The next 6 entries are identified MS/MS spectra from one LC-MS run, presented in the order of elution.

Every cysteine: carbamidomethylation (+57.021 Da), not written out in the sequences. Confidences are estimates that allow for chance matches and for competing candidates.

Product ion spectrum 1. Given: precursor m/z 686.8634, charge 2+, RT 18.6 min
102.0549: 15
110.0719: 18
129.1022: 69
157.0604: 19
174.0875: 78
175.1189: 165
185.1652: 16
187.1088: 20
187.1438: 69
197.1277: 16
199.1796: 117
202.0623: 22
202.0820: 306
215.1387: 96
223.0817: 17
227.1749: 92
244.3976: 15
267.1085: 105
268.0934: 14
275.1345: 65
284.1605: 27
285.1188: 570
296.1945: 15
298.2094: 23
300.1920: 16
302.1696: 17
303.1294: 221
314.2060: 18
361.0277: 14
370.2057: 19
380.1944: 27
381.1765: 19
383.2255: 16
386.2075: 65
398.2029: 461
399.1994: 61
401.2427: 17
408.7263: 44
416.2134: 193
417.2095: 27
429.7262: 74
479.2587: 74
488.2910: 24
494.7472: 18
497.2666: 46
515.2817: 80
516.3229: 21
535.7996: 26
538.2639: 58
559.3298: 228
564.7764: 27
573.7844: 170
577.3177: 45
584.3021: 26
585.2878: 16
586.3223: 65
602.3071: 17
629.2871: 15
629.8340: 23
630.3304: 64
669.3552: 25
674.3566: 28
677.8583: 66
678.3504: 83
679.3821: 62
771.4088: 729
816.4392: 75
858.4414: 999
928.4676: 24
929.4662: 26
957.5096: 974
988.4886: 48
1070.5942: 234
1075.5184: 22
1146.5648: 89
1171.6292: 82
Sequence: NSTIVSPDAGGAKR, 0.99
Mass error: +1.2 ppm; Observed mass: 1371.712 Da; Residues whose order the peaks leave open: G10-K13
Marked peaks: 175.1189 -> y1+ +R | 488.2910 -> y5+ | 559.3298 -> y6+ +A | 674.3566 -> y7+ +D | 771.4088 -> y8+ +P | 386.2075 -> y8++ | 858.4414 -> y9+ +S | 429.7262 -> y9++ | 957.5096 -> y10+ +V | 479.2587 -> y10++ | 1070.5942 -> y11+ +I | 535.7996 -> y11++ | 586.3223 -> y12++ +T | 629.8340 -> y13++ +S | 202.0820 -> b2+ +NS | 303.1294 -> b3+ +T | 416.2134 -> b4+ +I | 515.2817 -> b5+ +V | 602.3071 -> b6+ +S | 577.3177 -> y12-H2O++ | 285.1188 -> b3-H2O+ | 398.2029 -> b4-H2O+ | 497.2666 -> b5-H2O+ | 584.3021 -> b6-H2O+ | 585.2878 -> b6-NH3+ | 174.0875 -> a2+ | 275.1345 -> a3+ | 677.8583 -> parent-H2O++ | 678.3504 -> parent-NH3++ | 187.1088 -> int VS | 187.1438 -> int TI-CO | 197.1277 -> int TI-H2O | 215.1387 -> int TI | 284.1605 -> int VSP | 296.1945 -> int TIV-H2O | 300.1920 -> int IVS | 302.1696 -> int STI | 314.2060 -> int TIV

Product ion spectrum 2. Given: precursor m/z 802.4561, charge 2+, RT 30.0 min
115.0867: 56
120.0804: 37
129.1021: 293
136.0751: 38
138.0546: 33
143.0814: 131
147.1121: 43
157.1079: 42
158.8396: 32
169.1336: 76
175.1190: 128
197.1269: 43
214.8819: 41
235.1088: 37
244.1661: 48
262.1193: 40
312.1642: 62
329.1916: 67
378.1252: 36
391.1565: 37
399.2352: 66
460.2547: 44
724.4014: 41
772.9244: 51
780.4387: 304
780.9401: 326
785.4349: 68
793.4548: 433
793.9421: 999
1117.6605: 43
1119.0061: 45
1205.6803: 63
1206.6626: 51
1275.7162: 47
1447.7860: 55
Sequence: RLEQGVHVVVGTPGR, 0.90
Mass error: +1.4 ppm; Observed mass: 1602.898 Da; Residues whose order the peaks leave open: L2-E3, Q4-V8, G11-T12, P13-G14
Marked peaks: 175.1190 -> y1+ +R | 329.1916 -> y3+ +PG | 1205.6803 -> y12+ | 1447.7860 -> y14+ +LE | 724.4014 -> y14++ | 399.2352 -> b3+ +RLE | 460.2547 -> b8++ | 1117.6605 -> b10+ +VV | 1275.7162 -> b12+ +GT | 157.1079 -> y1-H2O+ | 312.1642 -> y3-NH3+ | 793.4548 -> parent-H2O++ | 793.9421 -> parent-NH3++

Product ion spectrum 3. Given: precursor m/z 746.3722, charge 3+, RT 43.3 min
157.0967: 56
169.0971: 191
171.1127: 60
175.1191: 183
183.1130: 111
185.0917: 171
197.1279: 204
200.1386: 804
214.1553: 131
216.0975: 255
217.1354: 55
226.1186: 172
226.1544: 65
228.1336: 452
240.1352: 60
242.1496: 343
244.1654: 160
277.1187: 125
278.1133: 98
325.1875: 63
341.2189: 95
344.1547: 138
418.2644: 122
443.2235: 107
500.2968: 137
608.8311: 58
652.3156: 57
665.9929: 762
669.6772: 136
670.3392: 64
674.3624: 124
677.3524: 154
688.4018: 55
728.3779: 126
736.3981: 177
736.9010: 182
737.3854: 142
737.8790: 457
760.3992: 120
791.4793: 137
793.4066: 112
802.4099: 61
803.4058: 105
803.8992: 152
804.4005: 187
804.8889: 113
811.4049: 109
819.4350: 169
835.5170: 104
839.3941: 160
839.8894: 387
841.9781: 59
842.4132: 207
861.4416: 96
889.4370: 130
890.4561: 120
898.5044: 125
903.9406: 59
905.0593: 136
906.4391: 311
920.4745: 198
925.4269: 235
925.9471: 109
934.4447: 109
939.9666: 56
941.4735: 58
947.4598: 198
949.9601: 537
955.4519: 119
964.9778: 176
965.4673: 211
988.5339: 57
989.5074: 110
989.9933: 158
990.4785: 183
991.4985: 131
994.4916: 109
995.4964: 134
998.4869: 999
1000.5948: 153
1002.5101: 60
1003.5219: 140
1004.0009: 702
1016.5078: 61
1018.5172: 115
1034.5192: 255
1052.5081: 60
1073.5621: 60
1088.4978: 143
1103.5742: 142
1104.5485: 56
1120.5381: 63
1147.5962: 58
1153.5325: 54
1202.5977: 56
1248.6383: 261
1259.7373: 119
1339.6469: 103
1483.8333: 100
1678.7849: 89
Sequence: AAVPSGASTGVHEALELRDNDK, 0.90
Mass error: -6.1 ppm; Observed mass: 2236.095 Da; Residues whose order the peaks leave open: A1-V3, G6-A7, S8-V11, L17-K22
Marked peaks: 760.3992 -> y6+ | 889.4370 -> y7+ +E | 1002.5101 -> y8+ +L | 1073.5621 -> y9+ +A | 1202.5977 -> y10+ +E | 1339.6469 -> y11+ +H | 670.3392 -> y11++ | 842.4132 -> y15++ | 906.4391 -> y17++ +GA | 949.9601 -> y18++ +S | 998.4869 -> y19++ +P | 665.9929 -> y19+++ | 242.1496 -> b3+ +AAV | 989.9933 -> y19-NH3++ | 214.1553 -> a3+

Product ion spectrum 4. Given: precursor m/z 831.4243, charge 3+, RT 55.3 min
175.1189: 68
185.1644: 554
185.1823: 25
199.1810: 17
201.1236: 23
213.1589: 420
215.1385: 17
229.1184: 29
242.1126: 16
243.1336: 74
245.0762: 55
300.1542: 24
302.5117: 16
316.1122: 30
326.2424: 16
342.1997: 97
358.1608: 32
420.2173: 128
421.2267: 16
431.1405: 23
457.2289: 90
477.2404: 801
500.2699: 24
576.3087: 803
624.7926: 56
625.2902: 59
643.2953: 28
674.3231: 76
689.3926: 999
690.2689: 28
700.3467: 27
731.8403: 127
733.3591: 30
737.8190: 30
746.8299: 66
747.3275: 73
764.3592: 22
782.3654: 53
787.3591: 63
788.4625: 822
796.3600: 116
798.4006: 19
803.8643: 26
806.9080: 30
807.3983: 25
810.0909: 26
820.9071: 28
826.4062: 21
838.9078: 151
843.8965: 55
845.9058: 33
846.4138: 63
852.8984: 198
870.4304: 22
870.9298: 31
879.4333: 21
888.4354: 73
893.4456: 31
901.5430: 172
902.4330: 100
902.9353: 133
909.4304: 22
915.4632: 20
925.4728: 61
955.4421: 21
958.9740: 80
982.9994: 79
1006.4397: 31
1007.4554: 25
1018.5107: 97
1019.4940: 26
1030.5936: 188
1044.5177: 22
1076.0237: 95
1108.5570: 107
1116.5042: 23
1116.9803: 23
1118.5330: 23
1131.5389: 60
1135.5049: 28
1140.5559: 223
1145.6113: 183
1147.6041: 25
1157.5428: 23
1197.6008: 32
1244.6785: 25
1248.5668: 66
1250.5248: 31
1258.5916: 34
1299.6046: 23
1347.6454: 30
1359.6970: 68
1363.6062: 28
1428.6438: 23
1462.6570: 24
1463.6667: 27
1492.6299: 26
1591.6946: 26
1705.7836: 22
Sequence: VLEDADM[Oxidation]SKKDVDEIVLVGGSTR, 0.99
Mass error: +1.4 ppm; Source protein: Delta-aminolevulinic acid dehydratase (100120866, A0A7M7G5S9); Observed mass: 2491.251 Da; Residues whose order the peaks leave open: M7-K10, G20-T22
Marked peaks: 175.1189 -> y1+ +R | 420.2173 -> y4+ +GST | 477.2404 -> y5+ +G | 576.3087 -> y6+ +V | 689.3926 -> y7+ +L | 788.4625 -> y8+ +V | 901.5430 -> y9+ +I | 1030.5936 -> y10+ +E | 1145.6113 -> y11+ +D | 1244.6785 -> y12+ +V | 1359.6970 -> y13+ +D | 925.4728 -> y17++ | 982.9994 -> y18++ +D | 1018.5107 -> y19++ +A | 1076.0237 -> y20++ +D | 1140.5559 -> y21++ +E | 798.4006 -> y22+++ +L | 213.1589 -> b2+ +VL | 342.1997 -> b3+ +E | 457.2289 -> b4+ +D | 643.2953 -> b6+ +AD | 1248.5668 -> b11+ | 624.7926 -> b11++ | 1347.6454 -> b12+ +V | 674.3231 -> b12++ | 1462.6570 -> b13+ +D | 731.8403 -> b13++ | 1591.6946 -> b14+ +E | 796.3600 -> b14++ | 852.8984 -> b15++ +I | 902.4330 -> b16++ +V | 958.9740 -> b17++ +L | 1108.5570 -> y21-CH4SO++ | 1131.5389 -> y21-H2O++ | 625.2902 -> b6-H2O+ | 1116.5042 -> b10-NH3+ | 787.3591 -> b14-H2O++ | 843.8965 -> b15-H2O++ | 893.4456 -> b16-H2O++ | 185.1644 -> a2+ | 810.0909 -> parent-CH4SO+++ | 215.1385 -> int LE-CO | 243.1336 -> int LE | 245.0762 -> int ED | 316.1122 -> int EDA | 326.2424 -> int IVL | 358.1608 -> int LED | 431.1405 -> int EDAD | 902.9353 -> b16++ iso1 | 1463.6667 -> b13+ iso1

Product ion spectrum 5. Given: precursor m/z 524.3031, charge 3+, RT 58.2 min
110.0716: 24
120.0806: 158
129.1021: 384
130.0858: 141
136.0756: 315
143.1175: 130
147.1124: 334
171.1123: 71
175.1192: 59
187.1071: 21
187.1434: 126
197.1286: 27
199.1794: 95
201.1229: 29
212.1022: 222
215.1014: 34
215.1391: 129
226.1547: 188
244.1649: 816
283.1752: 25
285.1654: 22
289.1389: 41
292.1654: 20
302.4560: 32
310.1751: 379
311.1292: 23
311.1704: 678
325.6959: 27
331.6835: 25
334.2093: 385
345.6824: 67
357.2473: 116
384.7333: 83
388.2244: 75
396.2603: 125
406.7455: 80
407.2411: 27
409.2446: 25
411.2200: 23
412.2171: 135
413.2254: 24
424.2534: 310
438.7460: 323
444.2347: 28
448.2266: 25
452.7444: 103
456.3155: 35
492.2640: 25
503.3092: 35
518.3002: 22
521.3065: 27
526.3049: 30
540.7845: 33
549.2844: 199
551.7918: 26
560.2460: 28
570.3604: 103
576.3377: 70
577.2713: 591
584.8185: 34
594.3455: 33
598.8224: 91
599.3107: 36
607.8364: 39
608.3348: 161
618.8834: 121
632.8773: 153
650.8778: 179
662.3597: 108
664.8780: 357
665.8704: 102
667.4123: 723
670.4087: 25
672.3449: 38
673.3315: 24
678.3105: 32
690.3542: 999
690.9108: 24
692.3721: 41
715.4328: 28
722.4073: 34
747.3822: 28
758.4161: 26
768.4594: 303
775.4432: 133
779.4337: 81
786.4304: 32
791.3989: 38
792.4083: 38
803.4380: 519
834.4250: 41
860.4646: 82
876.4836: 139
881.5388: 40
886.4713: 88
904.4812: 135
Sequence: QRYELLTPNVIPK, 0.99
Mass error: -0.3 ppm; Observed mass: 1569.887 Da; Residues whose order the peaks leave open: Q1-R2
Marked peaks: 147.1124 -> y1+ +K | 244.1649 -> y2+ +P | 357.2473 -> y3+ +I | 456.3155 -> y4+ +V | 570.3604 -> y5+ +N | 667.4123 -> y6+ +P | 334.2093 -> y6++ | 768.4594 -> y7+ +T | 384.7333 -> y7++ | 881.5388 -> y8+ +L | 285.1654 -> b2+ +QR | 448.2266 -> b3+ +Y | 577.2713 -> b4+ +E | 289.1389 -> b4++ | 690.3542 -> b5+ +L | 345.6824 -> b5++ | 803.4380 -> b6+ +L | 904.4812 -> b7+ +T | 452.7444 -> b7++ | 129.1021 -> y1-H2O+ | 130.0858 -> y1-NH3+ | 226.1547 -> y2-H2O+ | 325.6959 -> y6-NH3++ | 560.2460 -> b4-NH3+ | 672.3449 -> b5-H2O+ | 673.3315 -> b5-NH3+ | 886.4713 -> b7-H2O+ | 444.2347 -> b7-NH3++ | 492.2640 -> b8-H2O++ | 549.2844 -> b9-H2O++ | 598.8224 -> b10-H2O++ | 599.3107 -> b10-NH3++ | 662.3597 -> a5+ | 775.4432 -> a6+ | 518.3002 -> parent-H2O+++ | 187.1434 -> int LT-CO | 197.1286 -> int LT-H2O | 212.1022 -> int PN | 215.1391 -> int LT | 311.1704 -> int PNV | 412.2171 -> int TPNV | 424.2534 -> int PNVI | 521.3065 -> int PNVIP | 136.0756 -> Y immonium

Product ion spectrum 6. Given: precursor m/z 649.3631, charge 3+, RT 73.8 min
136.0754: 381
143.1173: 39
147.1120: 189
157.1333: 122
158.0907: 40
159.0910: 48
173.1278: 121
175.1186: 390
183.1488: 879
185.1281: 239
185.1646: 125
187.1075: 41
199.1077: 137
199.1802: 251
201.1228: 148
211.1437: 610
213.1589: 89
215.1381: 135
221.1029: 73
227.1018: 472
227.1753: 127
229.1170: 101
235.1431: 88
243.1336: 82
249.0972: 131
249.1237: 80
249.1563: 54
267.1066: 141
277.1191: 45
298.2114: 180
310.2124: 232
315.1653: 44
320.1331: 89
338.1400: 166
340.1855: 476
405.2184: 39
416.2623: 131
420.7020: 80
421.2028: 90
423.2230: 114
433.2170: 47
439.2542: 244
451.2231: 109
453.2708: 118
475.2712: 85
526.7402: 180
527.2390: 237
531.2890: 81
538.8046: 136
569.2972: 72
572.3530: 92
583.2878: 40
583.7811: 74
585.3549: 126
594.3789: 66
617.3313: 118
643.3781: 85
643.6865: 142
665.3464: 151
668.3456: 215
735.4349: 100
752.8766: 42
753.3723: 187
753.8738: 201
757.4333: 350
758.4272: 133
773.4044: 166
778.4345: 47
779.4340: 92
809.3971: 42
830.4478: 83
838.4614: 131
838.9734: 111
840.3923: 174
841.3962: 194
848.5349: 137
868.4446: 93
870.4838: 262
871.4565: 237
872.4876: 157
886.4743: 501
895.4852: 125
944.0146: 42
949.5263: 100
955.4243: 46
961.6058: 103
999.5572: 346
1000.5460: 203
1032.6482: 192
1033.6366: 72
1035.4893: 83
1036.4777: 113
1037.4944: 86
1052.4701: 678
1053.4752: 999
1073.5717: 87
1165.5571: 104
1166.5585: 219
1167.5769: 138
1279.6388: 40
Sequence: RNPLLYYRPWGELLR, 0.99
Mass error: -0.6 ppm; Source protein: SHSP domain-containing protein (100118094, A0A7M7TCA2); Observed mass: 1945.067 Da; Residues whose order the peaks leave open: P3-L5, Y7-R8, P9-E12
Marked peaks: 175.1186 -> y1+ +R | 870.4838 -> y7+ | 838.4614 -> y13++ | 895.4852 -> y14++ +N | 594.3789 -> b5+ | 757.4333 -> b6+ +Y | 538.8046 -> b8++ +YR | 773.4044 -> b12++ | 886.4743 -> b14++ +LL | 158.0907 -> y1-NH3+ | 668.3456 -> y10-NH3++ | 643.6865 -> parent-NH3+++ | 136.0754 -> Y immonium | 159.0910 -> W immonium

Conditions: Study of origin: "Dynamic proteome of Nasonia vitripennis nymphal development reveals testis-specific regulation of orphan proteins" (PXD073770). The analysed material came from Nasonia vitripennis. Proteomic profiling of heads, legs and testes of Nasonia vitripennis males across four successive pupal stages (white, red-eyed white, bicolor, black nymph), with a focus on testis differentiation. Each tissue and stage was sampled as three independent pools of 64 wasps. Enzyme: trypsin. Analysis was carried out on Q Exactive HF.